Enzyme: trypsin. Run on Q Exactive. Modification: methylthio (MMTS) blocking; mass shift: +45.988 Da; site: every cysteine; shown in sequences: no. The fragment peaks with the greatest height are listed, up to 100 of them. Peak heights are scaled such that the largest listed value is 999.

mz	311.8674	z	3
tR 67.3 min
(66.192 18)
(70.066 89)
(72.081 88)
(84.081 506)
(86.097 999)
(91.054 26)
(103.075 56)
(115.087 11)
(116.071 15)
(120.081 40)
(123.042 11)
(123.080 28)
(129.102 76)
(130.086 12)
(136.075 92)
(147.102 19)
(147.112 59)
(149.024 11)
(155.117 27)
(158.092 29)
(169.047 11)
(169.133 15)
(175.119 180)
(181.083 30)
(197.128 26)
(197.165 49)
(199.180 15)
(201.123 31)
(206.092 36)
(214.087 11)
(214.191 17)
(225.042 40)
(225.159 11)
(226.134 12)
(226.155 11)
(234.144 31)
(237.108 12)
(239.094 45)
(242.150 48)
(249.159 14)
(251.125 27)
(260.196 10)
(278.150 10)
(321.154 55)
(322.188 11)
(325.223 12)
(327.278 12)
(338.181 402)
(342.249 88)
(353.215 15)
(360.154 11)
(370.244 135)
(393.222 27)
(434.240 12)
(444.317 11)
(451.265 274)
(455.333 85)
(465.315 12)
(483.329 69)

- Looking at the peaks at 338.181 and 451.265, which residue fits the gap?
  The residue mass of leucine or isoleucine (L/I) is 113.084, which matches the gap of 113.084.

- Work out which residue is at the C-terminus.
  Residue: arginine (R).

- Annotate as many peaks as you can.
  K-NH3 immonium: 84.081
L/I immonium: 86.097
Y immonium: 136.075
y1-NH3: 158.092
y1: 175.119
a2: 214.191
b2-NH3: 225.159
y3^2: 226.134
internal IGA: 242.150
y2-NH3: 321.154
y2: 338.181
a4: 342.249
b4-NH3: 353.215
b4: 370.244
y3-NH3: 434.240
y3: 451.265
a5: 455.333
b5-H2O: 465.315
b5: 483.329

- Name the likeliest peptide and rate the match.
  KIGALLYR [almost certain]

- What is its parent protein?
  Clathrin heavy chain (CHC1, P22137), residues 1515 to 1522.

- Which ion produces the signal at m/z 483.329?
  m/z 483.329 corresponds to b5, i.e. the first 5 residues (KIGAL), charge 1+.

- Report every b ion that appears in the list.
  b4 and b5.

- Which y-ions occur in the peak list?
  y1, y2 and y3.